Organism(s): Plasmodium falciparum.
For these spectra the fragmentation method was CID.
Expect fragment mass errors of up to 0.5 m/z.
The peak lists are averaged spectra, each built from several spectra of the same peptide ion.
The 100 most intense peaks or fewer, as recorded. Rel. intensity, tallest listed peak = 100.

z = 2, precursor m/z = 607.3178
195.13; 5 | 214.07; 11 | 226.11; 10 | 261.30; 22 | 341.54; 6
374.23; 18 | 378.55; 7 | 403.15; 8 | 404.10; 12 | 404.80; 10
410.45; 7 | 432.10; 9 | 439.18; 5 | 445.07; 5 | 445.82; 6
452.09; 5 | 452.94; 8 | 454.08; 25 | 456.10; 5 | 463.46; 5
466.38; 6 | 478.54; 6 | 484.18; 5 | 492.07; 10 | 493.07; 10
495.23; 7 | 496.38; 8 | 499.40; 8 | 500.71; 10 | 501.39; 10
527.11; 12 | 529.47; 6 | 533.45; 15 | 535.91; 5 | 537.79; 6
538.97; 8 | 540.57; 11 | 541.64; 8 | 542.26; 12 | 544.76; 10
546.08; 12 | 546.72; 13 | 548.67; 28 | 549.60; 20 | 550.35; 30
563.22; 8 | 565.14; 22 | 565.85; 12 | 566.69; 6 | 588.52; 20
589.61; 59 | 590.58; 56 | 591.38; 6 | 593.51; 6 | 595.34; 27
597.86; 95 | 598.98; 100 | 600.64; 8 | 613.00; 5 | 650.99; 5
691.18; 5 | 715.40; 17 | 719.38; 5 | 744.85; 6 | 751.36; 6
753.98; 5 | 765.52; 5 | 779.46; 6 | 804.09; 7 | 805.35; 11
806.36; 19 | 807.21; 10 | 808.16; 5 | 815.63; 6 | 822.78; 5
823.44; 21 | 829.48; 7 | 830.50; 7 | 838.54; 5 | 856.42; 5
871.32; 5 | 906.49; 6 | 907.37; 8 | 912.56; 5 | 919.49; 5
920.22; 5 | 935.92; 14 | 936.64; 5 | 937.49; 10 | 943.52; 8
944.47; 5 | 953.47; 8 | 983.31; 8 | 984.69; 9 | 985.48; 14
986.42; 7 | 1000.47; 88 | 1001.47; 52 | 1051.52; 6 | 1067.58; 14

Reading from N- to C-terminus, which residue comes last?
K, that is, lysine.

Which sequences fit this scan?
1. NVGNNNNLLNK (99%)

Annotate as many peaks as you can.
214.07 = b2; 261.30 = y2; 374.23 = y3; 550.35 = y10(2+); 595.34 = b6-18; 597.86 = precursor-18(2+); 715.40 = y6; 823.44 = b8-17; 829.48 = y7; 943.52 = y8; 944.47 = y8 iso1; 953.47 = b9; 1000.47 = y9; 1001.47 = y9 iso1; 1067.58 = b10

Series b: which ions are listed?
b2, b9 and b10.

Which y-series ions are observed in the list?
y2, y3, y6, y7, y8, y9 and y10.

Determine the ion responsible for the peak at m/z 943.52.
The peak at m/z 943.52 is the ion y8, which here means the last 8 residues (NNNNLLNK), charge 1+.